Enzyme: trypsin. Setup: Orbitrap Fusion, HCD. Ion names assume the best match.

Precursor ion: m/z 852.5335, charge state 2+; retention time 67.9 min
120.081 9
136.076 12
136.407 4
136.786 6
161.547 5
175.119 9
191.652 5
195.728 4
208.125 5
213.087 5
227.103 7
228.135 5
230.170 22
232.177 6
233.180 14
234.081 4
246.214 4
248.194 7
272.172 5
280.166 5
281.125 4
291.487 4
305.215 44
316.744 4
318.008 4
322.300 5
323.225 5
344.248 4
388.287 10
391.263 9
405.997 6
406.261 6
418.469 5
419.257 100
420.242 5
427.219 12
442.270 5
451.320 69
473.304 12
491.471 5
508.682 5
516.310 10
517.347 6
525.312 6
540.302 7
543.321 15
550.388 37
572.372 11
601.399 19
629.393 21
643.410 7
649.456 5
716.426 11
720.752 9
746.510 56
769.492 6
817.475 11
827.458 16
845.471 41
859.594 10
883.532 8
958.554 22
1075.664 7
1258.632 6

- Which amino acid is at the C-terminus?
  It is lysine (K).

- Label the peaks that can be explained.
  451.320	y1
550.388	y2
649.456	y3
746.510	y4
859.594	y5
1075.664	y7
643.410	y9 2+
419.257	b1
516.310	b2
629.393	b3
716.426	b4
845.471	b5
958.554	b6
827.458	b5-H2O
391.263	a1
601.399	a3
817.475	a5
427.219	int PLSE
540.302	int PLSEL
305.215	whole tag

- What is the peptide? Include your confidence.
    [TMTpro]-NPLSELPVVK[TMTpro] (0.99)

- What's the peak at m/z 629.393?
  m/z 629.393 is labelled b3, which refers to the first 3 residues (NPL), charge 1+.